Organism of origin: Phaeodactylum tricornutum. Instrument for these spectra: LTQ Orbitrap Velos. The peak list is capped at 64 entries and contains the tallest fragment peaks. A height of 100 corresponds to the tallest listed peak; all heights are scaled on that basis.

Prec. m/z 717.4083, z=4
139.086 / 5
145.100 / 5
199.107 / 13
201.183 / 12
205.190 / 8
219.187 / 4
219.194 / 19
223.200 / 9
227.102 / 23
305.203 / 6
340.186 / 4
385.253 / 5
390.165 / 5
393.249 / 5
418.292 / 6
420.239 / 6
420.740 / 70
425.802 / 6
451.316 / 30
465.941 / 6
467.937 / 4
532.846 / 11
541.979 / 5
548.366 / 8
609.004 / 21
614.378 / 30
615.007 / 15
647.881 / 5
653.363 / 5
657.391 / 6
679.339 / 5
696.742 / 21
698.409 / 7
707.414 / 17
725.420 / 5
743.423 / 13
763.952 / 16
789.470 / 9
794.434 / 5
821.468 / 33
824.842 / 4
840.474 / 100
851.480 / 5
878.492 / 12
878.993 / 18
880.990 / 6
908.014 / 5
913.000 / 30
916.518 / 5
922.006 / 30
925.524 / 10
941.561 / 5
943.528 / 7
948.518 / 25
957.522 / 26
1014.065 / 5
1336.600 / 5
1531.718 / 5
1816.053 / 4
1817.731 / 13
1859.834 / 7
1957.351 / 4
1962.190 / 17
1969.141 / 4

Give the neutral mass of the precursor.
2865.604 Da, from (m/z − 1.00728) × 4.

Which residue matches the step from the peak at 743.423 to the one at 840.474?
Gap 97.051: proline (P), residue mass 97.053.

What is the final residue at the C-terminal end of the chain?
Lysine, i.e. K.

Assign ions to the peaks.
* 199.107 = int PE-28
* 227.102 = int PE
* 340.186 = int LPE
* 390.165 = int PEY
* 418.292 = b1
* 420.740 = y4(2+)
* 425.802 = b2(2+)
* 451.316 = y1
* 532.846 = b4(2+)
* 614.378 = y2
* 647.881 = b6-18(2+)
* 698.409 = b7-18(2+)
* 707.414 = b7(2+)
* 725.420 = y3-18
* 743.423 = y3
* 763.952 = b8(2+)
* 794.434 = int K[iTRAQ8plex]VDM[Oxidation]
* 821.468 = b9(2+)
* 840.474 = y4
* 878.492 = b10(2+)
* 878.993 = b10(2+) 13C
* 913.000 = b11-18(2+)
* 922.006 = b11(2+)
* 948.518 = b12-18(2+)
* 957.522 = b12(2+)
* 1014.065 = b13(2+)

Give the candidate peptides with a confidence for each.
[iTRAQ8plex]-LK[iTRAQ8plex]VDM[Oxidation]TTLDNSALPEYK[iTRAQ8plex] (confident, 99%)

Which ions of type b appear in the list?
b1, b2, b4, b7, b8, b9, b10, b11, b12 and b13.